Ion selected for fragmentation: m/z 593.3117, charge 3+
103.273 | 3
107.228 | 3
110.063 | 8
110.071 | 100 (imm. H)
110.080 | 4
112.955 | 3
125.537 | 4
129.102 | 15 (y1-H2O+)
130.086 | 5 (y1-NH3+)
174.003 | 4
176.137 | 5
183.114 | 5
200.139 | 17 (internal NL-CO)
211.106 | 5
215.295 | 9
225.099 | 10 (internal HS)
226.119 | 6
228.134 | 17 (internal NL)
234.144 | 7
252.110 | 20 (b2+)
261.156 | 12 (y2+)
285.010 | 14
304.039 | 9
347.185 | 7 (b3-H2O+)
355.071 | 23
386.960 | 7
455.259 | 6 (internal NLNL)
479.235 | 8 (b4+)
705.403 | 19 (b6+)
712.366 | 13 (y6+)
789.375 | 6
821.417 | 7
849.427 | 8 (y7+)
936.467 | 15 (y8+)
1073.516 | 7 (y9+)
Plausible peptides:
#1 HNLNLIHSHINSHNK: confident, 99%
Modified residues: none
Precursor error: +0.0 ppm
Intensity explained: 68%
Precursor neutral mass: 1776.913 Da
Stretches of unproven order: H1-N2, L3-N4, I10-H13, N14-K15

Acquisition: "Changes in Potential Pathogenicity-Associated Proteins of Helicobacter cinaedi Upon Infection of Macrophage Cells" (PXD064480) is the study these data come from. Sample species: Helicobacter cinaedi CCUG 18818 = ATCC BAA-847. Experimental condition: strain: ATCC BAA-847. Digestion was done with trypsin. The mass spectrometer used for acquisition was Q Exactive HF.